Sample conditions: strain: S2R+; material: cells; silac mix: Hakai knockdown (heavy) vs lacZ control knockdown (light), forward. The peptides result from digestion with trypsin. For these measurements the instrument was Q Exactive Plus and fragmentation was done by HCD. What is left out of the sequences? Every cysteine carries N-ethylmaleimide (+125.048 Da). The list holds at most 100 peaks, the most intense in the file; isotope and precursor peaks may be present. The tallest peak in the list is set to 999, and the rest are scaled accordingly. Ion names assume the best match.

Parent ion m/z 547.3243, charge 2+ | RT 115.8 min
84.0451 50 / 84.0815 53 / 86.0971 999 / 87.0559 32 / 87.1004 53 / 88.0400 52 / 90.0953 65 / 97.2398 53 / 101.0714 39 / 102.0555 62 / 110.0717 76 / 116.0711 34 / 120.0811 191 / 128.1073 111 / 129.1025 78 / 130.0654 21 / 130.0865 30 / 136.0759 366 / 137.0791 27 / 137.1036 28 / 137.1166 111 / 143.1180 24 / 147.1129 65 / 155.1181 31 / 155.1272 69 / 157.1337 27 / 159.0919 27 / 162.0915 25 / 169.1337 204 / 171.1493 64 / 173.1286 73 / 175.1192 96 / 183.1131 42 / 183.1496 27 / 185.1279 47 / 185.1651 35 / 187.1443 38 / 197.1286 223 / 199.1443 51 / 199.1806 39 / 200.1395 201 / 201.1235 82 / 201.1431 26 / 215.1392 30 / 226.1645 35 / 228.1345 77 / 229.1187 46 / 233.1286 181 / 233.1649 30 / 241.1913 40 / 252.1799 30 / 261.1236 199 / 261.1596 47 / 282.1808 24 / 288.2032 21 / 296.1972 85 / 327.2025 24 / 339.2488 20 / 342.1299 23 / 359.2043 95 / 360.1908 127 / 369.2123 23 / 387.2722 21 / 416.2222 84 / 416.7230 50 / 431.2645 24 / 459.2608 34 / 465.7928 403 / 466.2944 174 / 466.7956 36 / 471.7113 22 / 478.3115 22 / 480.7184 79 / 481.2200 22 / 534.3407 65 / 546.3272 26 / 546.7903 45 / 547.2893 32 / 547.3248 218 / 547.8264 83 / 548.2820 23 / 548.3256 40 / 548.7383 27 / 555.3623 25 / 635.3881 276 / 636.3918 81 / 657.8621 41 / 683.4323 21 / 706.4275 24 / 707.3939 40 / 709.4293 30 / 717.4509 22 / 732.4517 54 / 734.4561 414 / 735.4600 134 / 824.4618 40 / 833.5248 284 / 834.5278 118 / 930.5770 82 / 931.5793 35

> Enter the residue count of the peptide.
9 residues long.

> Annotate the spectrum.
175.1192 y1; 288.2032 y2; 387.2722 y3; 534.3407 y4; 635.3881 y5; 734.4561 y6; 833.5248 y7; 930.5770 y8; 465.7928 y8^2; 261.1236 b2; 360.1908 b3; 459.2608 b4; 233.1286 a2; 431.2645 a4; 547.3248 p^2; 169.1337 internal PV-CO; 171.1493 internal VV-CO; 173.1286 internal VT-CO; 183.1131 internal VT-H2O; 197.1286 internal PV; 199.1443 internal VV; 201.1235 internal VT; 296.1972 internal PVV; 86.0971 imm. L/I; 120.0811 imm. F; 136.0759 imm. Y; 87.1004 imm. L/I isotope; 137.0791 imm. Y isotope; 466.2944 y8^2 isotope; 466.7956 y8^2 2nd isotope; 547.8264 p^2 isotope; 548.3256 p^2 2nd isotope; 636.3918 y5 isotope; 735.4600 y6 isotope; 834.5278 y7 isotope; 931.5793 y8 isotope

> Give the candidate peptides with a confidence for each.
{"YPVVTFVLR": 0.99}

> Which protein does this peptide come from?
Lamin-B receptor (LBR, Q8MLV1), residues 416 to 424.

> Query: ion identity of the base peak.
m/z 86.0971 is due to imm. L/I, that is, the immonium ion of leucine or isoleucine.

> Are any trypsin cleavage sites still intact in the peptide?
None present.